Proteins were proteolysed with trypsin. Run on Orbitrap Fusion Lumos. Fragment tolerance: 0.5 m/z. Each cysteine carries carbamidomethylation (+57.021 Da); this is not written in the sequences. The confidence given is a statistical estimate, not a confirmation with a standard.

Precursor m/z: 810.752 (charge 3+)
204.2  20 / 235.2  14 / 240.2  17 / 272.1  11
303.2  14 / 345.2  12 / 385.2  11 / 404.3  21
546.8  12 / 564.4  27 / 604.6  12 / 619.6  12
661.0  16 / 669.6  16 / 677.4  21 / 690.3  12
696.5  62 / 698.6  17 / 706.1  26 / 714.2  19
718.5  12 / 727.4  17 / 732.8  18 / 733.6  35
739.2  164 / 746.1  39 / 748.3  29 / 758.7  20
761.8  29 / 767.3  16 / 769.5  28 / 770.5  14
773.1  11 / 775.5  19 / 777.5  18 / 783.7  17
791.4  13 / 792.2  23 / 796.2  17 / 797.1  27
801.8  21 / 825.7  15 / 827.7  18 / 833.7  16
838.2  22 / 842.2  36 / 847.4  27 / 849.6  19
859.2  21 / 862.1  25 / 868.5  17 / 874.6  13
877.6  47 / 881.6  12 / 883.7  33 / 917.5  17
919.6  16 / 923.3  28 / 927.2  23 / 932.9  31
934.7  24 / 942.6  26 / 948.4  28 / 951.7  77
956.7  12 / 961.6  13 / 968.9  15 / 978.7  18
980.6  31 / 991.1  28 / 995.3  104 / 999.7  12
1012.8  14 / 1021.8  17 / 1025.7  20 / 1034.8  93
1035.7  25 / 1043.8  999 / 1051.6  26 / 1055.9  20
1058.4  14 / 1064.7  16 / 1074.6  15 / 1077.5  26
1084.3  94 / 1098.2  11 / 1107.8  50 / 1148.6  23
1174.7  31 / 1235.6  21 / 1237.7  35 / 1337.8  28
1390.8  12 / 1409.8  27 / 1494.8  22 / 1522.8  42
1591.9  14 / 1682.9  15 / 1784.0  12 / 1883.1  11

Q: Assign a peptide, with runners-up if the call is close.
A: {"SEKPSGGAGLRGQVAGETALCTVGK": "99%"}

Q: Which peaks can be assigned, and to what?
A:
- 1043.8: y22(2+)
- 739.2: y23(3+)
- 995.3: y21(2+)
- 1034.8: y22-H2O(2+)
- 951.7: y20(2+)
- 1107.8: y23(2+)
- 877.6: b19(2+)
- 842.2: b18(2+)
- 748.3: y7
- 923.3: y19(2+)
- 564.4: y5
- 942.6: y20-H2O(2+)
- 404.3: y4
- 677.4: y6
- 859.2: y17(2+)

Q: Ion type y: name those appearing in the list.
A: y4, y5, y6, y7, y17, y19, y20, y21, y22 and y23.

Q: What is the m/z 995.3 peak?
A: The m/z 995.3 peak is y21(2+), meaning the last 21 residues (SGGAGLRGQVAGETALCTVGK), charge 2+.

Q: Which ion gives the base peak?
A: Assignment for m/z 1043.8: y22(2+), i.e. the last 22 residues (PSGGAGLRGQVAGETALCTVGK), charge 2+.